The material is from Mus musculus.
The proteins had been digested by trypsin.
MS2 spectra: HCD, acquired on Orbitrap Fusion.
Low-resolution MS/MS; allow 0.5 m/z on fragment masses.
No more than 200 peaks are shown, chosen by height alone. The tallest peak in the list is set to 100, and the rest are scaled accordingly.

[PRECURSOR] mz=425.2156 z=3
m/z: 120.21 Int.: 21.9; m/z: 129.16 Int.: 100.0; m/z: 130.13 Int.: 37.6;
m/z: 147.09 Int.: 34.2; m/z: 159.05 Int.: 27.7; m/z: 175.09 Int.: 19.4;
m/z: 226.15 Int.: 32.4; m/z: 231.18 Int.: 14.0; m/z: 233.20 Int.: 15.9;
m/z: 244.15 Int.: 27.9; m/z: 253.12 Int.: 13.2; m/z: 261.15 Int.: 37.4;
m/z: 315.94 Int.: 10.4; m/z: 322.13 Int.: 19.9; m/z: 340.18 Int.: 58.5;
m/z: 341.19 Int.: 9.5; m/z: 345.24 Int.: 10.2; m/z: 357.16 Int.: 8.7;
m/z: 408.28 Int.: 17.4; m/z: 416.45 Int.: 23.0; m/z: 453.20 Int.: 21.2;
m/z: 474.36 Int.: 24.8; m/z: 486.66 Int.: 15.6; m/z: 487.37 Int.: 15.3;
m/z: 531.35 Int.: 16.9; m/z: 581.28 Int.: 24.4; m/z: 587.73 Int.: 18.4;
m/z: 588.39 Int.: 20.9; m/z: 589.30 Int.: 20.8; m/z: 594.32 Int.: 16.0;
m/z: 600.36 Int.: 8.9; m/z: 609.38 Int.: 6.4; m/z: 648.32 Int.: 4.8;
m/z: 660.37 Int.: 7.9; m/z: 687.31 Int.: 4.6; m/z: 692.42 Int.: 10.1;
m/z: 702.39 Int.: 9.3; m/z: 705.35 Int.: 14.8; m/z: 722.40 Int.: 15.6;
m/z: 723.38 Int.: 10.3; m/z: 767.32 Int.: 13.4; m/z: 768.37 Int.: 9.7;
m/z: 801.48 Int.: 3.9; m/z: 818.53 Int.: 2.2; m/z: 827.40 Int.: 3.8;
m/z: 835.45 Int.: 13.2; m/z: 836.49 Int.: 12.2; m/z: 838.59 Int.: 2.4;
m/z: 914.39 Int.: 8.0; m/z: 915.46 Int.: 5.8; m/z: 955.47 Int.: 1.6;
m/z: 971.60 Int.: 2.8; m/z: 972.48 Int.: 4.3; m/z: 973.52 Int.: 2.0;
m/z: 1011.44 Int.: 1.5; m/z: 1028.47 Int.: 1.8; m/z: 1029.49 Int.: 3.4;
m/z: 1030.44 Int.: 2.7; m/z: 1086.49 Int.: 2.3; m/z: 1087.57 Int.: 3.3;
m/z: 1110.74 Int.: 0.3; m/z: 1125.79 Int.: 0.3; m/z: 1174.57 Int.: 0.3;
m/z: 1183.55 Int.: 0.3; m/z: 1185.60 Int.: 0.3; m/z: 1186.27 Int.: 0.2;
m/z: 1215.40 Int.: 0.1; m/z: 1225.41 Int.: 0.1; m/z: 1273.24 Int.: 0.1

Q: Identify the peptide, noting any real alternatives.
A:
- VSDHIQWFNK	0.99

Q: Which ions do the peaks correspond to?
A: immonium F at 120.21 | y1-H2O at 129.16 | y1 at 147.09 | immonium W at 159.05 | y2-NH3 at 244.15 | y2 at 261.15 | b6²⁺ at 340.18 | y3 at 408.28 | y7²⁺ at 486.66 | y9²⁺ at 587.73 | y4 at 594.32 | y5-NH3 at 705.35 | y5 at 722.40 | y6-NH3 at 818.53 | y6 at 835.45 | y7 at 972.48 | y7 iso1 at 973.52 | y8 at 1087.57 | y9 at 1174.57

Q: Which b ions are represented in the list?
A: b6.

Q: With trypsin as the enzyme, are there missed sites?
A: No missed sites.